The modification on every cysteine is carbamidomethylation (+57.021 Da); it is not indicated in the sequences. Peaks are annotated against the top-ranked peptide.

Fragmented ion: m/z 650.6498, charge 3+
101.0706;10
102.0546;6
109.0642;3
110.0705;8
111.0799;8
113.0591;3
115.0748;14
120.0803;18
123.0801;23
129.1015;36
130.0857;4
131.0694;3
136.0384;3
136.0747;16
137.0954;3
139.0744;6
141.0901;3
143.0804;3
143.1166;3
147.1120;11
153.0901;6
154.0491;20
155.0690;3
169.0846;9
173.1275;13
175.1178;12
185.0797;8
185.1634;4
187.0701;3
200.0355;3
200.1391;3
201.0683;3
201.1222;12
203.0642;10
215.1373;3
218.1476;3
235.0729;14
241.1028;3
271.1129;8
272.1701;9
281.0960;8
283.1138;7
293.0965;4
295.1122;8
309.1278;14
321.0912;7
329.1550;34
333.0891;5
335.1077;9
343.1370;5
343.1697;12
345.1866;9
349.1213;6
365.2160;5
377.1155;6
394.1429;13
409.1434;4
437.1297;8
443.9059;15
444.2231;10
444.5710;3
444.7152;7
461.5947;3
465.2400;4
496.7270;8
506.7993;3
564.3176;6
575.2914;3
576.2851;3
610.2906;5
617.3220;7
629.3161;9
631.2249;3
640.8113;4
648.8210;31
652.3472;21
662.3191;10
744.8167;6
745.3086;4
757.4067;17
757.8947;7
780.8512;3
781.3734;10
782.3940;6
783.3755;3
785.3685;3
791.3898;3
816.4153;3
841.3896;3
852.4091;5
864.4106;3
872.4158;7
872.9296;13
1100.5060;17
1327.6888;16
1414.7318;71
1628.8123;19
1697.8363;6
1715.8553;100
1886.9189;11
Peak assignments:
175.1178 → y1
506.7993 → y8 2+
564.3176 → y9 2+
1327.6888 → y11
1414.7318 → y12
757.4067 → y13 2+
1628.8123 → y14
1715.8553 → y15
235.0729 → b2
437.1297 → b4
1697.8363 → y15-H2O
629.3161 → parent-CH4SO 3+
101.0706 → Imm-Q
102.0546 → Imm-E
Proposed peptide: SM[Oxidation]SDVSAEDVQNLRQVR
How sure: 99%
Runners-up: n/a
Modifications: oxidation on M2; Formula: C77H132N26O31S; Matched intensity: 30%; Backbone bonds with an ion: 8 of 16; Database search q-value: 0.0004; Protein: LIM domain only 7 (Lmo7, A0AAQ4VMW3); Protein positions: 652-668; Organism: Mus musculus; Order not shown by the fragments: S1-M2, A7-E8, V10-V16

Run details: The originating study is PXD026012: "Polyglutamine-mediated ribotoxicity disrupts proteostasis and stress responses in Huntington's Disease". Species listed for the study: Homo sapiens and Mus musculus. Recorded for this sample: method: HCD, Orbitrap MS/MS peak list (MaxQuant). The digestion used trypsin. Multiply charged fragments may be listed at their singly charged m/z, since the data were charge-deconvoluted.